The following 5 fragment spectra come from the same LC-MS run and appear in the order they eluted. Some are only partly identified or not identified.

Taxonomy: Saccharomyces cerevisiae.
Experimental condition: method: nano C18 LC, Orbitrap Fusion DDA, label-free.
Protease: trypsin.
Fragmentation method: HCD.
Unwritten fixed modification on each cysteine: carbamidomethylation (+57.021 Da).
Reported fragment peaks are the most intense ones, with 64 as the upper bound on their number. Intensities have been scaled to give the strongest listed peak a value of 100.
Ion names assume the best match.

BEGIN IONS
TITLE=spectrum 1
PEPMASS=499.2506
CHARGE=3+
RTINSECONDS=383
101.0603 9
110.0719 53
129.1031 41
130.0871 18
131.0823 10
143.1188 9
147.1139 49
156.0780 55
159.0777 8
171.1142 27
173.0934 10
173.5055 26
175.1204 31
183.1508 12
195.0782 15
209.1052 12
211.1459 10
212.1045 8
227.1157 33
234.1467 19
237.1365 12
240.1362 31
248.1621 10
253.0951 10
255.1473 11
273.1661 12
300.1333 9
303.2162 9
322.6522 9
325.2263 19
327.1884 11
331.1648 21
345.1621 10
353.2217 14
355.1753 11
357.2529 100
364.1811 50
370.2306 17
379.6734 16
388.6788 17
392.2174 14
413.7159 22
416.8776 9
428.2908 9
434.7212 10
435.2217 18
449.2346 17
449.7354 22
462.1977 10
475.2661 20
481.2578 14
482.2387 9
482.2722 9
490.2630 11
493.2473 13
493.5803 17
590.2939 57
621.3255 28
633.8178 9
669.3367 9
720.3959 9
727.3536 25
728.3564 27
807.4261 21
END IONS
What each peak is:
m/z 147.1139: y1 +K
m/z 234.1467: y2 +S
m/z 392.2174: y4 +SA
m/z 621.3255: y6 +TQ
m/z 720.3959: y7 +V
m/z 807.4261: y8 +S
m/z 633.8178: y12++
m/z 669.3367: y13++ +A
m/z 159.0777: b2 +GT
m/z 345.1621: b7++
m/z 388.6788: b8++ +S
m/z 129.1031: y1-H2O
m/z 130.0871: y1-NH3
m/z 212.1045: b3-H2O
m/z 379.6734: b8-H2O++
m/z 131.0823: a2
m/z 493.2473: parent-H2O+++
m/z 493.5803: parent-NH3+++
m/z 110.0719: H immonium
Putative peptide: GTAHNAHSVTQSASK
Estimated confidence: 0.99
Mods: none
Formula: C60H98N22O23

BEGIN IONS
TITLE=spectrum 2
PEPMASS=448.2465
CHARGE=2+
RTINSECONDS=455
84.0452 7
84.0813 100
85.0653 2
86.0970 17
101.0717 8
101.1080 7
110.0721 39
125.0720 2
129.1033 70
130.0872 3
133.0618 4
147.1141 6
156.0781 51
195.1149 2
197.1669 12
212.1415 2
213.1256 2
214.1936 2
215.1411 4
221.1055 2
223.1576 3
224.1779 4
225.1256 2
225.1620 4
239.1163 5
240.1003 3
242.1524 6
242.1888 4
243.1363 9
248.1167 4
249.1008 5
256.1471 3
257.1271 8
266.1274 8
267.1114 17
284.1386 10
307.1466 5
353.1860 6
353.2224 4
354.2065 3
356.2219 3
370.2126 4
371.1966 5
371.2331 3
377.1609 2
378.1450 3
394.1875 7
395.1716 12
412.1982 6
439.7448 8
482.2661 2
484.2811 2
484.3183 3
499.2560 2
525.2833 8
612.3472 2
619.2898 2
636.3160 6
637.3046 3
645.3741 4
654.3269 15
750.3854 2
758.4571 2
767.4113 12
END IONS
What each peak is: none made
Putative peptide: unidentified

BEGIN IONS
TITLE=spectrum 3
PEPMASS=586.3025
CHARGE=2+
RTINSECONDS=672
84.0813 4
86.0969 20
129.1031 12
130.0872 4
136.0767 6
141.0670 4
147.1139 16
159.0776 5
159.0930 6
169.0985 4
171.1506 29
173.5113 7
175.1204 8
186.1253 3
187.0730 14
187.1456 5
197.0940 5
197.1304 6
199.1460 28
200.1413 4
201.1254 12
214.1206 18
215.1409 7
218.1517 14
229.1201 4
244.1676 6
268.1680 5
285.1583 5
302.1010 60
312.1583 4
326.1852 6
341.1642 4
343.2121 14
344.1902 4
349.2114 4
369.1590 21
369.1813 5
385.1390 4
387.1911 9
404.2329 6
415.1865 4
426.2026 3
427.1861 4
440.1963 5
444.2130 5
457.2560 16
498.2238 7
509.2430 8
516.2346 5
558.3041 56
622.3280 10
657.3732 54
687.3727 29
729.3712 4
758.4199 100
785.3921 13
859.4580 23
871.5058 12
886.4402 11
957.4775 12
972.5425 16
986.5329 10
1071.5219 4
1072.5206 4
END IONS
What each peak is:
m/z 147.1139: y1 +K
m/z 349.2114: y3 +TT
m/z 509.2430: y4 +C
m/z 622.3280: y5 +L
m/z 785.3921: y6 +Y
m/z 886.4402: y7 +T
m/z 957.4775: y8 +A
m/z 1071.5219: y9 +N
m/z 214.1206: b2 +VN
m/z 285.1583: b3 +A
m/z 129.1031: y1-H2O
m/z 130.0872: y1-NH3
m/z 197.0940: b2-NH3
m/z 369.1813: b4-NH3
m/z 186.1253: a2
m/z 84.0813: K-NH3 immonium
m/z 86.0969: L/I immonium
m/z 136.0767: Y immonium
m/z 1072.5206: y9 isotope
Putative peptide: VNATYLCTTK selected as M+1
Estimated confidence: 0.99
Mods: only the fixed ones
Formula: C50H83N13O17S

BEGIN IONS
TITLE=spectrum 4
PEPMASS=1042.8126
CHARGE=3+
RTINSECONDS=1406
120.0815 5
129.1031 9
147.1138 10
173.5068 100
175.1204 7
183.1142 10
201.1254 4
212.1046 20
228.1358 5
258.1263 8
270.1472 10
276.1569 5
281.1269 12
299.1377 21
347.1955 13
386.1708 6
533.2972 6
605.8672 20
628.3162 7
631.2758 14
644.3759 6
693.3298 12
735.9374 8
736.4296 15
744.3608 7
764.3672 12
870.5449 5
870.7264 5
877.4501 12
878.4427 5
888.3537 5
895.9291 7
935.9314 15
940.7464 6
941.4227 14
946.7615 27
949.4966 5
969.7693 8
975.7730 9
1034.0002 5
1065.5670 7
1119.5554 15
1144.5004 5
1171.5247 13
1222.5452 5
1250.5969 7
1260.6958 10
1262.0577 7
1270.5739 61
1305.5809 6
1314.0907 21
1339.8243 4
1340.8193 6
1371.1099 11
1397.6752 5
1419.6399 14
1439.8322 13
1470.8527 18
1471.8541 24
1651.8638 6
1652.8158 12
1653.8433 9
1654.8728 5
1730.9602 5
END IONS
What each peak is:
m/z 147.1138: y1 +K
m/z 276.1569: y2 +E
m/z 347.1955: y3 +A
m/z 533.2972: y5 +SV
m/z 693.3298: y6 +C
m/z 764.3672: y7 +A
m/z 877.4501: y8 +L
m/z 1119.5554: y11 +GNA
m/z 1250.5969: y12 +M
m/z 1397.6752: y13 +F
m/z 1171.5247: y22++
m/z 1270.5739: y24++ +PT
m/z 1314.0907: y25++ +S
m/z 1371.1099: y26++ +N
m/z 1419.6399: y27++ +P
m/z 946.7615: y27+++
m/z 975.7730: y28+++ +S
m/z 201.1254: b2 +IS
m/z 129.1031: y1-H2O
m/z 1262.0577: y24-NH3++
m/z 1305.5809: y25-NH3++
m/z 183.1142: b2-H2O
m/z 270.1472: b3-H2O
m/z 281.1269: int SPN-H2O
m/z 299.1377: int SPN
m/z 386.1708: int SSPN
m/z 120.0815: F immonium
Putative peptide: ISSPNSPTGGCFMHGPTFMGNALACSVAEK selected as M+1
Estimated confidence: 0.99
Mods: only the fixed ones
Formula: C132H205N37O43S4

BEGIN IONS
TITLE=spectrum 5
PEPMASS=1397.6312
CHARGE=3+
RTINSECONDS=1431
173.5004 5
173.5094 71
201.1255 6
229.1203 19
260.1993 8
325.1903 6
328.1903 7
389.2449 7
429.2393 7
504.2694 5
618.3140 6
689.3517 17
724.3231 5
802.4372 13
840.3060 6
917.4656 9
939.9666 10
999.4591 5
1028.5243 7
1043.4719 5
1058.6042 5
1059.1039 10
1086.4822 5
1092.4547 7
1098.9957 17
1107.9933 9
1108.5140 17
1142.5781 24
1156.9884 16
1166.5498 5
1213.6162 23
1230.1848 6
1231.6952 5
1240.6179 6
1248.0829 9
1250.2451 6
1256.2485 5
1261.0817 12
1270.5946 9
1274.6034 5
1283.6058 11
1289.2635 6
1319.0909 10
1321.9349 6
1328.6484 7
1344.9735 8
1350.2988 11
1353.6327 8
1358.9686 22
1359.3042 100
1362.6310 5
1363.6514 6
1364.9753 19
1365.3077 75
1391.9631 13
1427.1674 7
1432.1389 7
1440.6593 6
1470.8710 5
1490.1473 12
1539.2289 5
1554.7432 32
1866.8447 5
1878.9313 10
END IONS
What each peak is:
m/z 260.1993: y2 +LK
m/z 389.2449: y3 +E
m/z 504.2694: y4 +D
m/z 618.3140: y5 +N
m/z 689.3517: y6 +A
m/z 802.4372: y7 +I
m/z 917.4656: y8 +D
m/z 1142.5781: y10 +PQ
m/z 1213.6162: y11 +A
m/z 1328.6484: y12 +D
m/z 1554.7432: y14 +PE
m/z 1878.9313: y17 +PVQ
m/z 939.9666: y17++
m/z 229.1203: b2 +VE
m/z 328.1903: b3 +V
m/z 429.2393: b4 +T
m/z 840.3060: b7 +S[+79.9663]ED
m/z 1092.4547: b19++
m/z 1156.9884: b20++ +E
m/z 1319.0909: b23++ +PVQ
m/z 1432.1389: b25++ +PE
m/z 1440.6593: y13-NH3
m/z 1274.6034: y23-NH3++
m/z 1353.6327: y25-NH3++
m/z 1539.2289: y28-NH3++
m/z 1043.4719: b19-H3PO4++
m/z 1107.9933: b20-H3PO4++
m/z 201.1255: a2
m/z 1364.9753: parent-H3PO4+++
m/z 1391.9631: parent-NH3+++
m/z 325.1903: int PVQ
m/z 1365.3077: parent-H3PO4+++ isotope
Putative peptide: VEVTS[+79.9663]EDEKELESAAYDHAEPVQPEDAPQDIANDELK
Estimated confidence: 0.55
Competing matches: VEVT[+79.9663]SEDEKELESAAYDHAEPVQPEDAPQDIANDELK - 0.25; VEVTSEDEKELES[+79.9663]AAYDHAEPVQPEDAPQDIANDELK - 0.10